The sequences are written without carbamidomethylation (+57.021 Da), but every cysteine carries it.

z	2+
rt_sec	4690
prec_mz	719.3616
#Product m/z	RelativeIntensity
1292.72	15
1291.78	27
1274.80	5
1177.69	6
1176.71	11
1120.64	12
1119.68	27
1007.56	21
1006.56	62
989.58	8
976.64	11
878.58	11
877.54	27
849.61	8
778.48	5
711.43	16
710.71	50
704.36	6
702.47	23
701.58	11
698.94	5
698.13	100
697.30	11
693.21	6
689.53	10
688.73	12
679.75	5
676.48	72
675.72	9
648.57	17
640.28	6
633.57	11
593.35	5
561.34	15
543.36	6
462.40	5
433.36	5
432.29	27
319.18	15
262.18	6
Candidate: (+43.01)-VYRMQGVEIGDK
Reliability: 85%
Also possible: none of these (15%)
Elemental formula: C61H100N18O20S | Calculated mass: 1436.7082 Da | Matched intensity: 58% | Backbone bonds with an ion: 9 of 11 | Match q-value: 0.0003 | Protein match: DNA-directed RNA polymerase subunit beta' (rpoC, P37871) | Position in protein: 1054-1065 | Neutral mass: 1436.709 Da | Residues whose order the peaks leave open: Y2-R3, Q5-G6
Ions assigned: 262.18 = y2; 319.18 = y3; 432.29 = y4; 433.36 = y4 isotope; 462.40 = b3; 543.36 = y5-H2O; 561.34 = y5; 593.35 = b4; 648.57 = y11^2; 704.36 = b5-NH3; 710.71 = prec-H2O^2; 778.48 = b6; 849.61 = a7; 877.54 = b7; 878.58 = b7 isotope; 976.64 = y9; 989.58 = b8-NH3; 1006.56 = b8; 1007.56 = b8 isotope; 1119.68 = b9; 1120.64 = b9 isotope; 1176.71 = b10; 1177.69 = b10 isotope; 1274.80 = b11-NH3; 1291.78 = b11; 1292.72 = b11 isotope

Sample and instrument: Source organism: Bacillus subtilis subsp. subtilis str. 168. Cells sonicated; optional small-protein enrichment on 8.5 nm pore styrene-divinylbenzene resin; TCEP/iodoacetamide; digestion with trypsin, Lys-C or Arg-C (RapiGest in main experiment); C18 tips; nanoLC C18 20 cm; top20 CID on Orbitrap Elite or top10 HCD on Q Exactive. The sample: strain: 168 trp+; material: cells; extract: Lys-C digest; method: LTQ Orbitrap Elite, CID. Proteolysis was carried out with trypsin. Fragmentation was done with CID. Fragment masses are of low resolution, good to about 0.5 m/z.